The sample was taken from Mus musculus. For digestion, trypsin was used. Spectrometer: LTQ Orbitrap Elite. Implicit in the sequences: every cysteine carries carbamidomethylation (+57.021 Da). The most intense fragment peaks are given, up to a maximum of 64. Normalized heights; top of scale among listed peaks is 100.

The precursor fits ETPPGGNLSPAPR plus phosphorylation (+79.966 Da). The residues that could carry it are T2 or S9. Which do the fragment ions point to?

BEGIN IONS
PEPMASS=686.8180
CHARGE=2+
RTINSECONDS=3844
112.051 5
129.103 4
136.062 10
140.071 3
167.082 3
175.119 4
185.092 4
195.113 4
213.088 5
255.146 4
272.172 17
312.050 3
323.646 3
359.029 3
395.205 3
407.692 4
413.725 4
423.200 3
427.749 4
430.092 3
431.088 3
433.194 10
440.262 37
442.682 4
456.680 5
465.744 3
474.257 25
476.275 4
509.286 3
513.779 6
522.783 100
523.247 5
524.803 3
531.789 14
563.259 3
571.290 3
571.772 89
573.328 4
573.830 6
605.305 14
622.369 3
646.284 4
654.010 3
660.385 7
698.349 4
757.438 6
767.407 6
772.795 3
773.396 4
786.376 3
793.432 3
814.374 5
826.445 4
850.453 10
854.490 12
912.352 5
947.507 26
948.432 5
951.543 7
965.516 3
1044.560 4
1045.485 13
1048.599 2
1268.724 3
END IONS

Placement on S9 fits y11++ at 571.772, y9 at 948.432 and y10 at 1045.485; placement on T2 does not. The modified site is S9, giving ETPPGGNLS[+79.9663]PAPR.

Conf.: 99%
Peak assignments: 175.119 [y1] | 195.113 [int(PP)] | 213.088 [b2-H2O] | 255.146 [y2-NH3] | 272.172 [y2] | 423.200 [int(PPGGN)] | 440.262 [y4] | 474.257 [y10-H3PO4++] | 509.286 [y5-H3PO4] | 522.783 [y11-H3PO4++] | 523.247 [y10++] | 563.259 [y11-NH3++] | 571.772 [y11++] | 622.369 [y6-H3PO4] | 793.432 [y8-H3PO4] | 850.453 [y9-H3PO4] | 947.507 [y10-H3PO4] | 948.432 [y9] | 1044.560 [y11-H3PO4] | 1045.485 [y10]